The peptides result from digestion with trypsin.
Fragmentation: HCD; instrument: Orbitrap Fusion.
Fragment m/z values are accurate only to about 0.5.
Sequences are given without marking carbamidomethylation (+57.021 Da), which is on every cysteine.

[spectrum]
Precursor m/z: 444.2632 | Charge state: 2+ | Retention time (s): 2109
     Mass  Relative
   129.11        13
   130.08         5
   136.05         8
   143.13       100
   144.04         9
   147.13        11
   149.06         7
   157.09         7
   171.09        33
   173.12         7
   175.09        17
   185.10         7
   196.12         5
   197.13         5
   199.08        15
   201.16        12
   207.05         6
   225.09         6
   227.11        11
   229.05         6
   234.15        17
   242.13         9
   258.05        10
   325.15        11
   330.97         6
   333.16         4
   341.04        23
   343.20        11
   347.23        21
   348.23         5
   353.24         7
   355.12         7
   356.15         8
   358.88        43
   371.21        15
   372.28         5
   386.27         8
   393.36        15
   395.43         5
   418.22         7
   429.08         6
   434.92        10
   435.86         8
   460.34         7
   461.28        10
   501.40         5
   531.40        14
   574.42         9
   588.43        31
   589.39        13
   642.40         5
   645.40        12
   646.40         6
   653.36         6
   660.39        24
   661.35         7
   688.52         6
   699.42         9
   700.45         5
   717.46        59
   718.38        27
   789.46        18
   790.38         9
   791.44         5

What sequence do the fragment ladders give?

Neutral precursor mass: 886.512 Da, from m/z 444.2632 at charge 2+.

y ions in order from the C-terminus, measured from water plus a proton (19.018):
y1 147.13: +128.11 = K/Q
y2 234.15: +87.02 = S
y3 347.23: +113.08 = L/I
y4 460.34: +113.11 = L/I
y5 531.40: +71.06 = A
y6 588.43: +57.03 = G
y7 717.46: +129.03 = E
Whole peptide (MH+) minus the last y ion: 170.06 = a gap that fits A + V, or G + L/I (order open)

What the steps support is [170.06]EGALLS(K/Q); they leave the rest open. Mass does not tell L from I, so L stands for either.

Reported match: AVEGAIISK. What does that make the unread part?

AV accounts for the 170.06 gap (calc. 170.106).
Its calculated mass is 886.512 Da, and the precursor gives 886.512.

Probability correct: 0.99
Ions assigned:
y(1)-18	129.11
a(2)	143.13
y(1)	147.13
b(2)	171.09
y(2)	234.15
y(3)	347.23
y(4)	460.34
y(5)	531.40
y(6)	588.43
y(6)+i	589.39
y(7)-18	699.42
y(7)	717.46
y(7)+i	718.38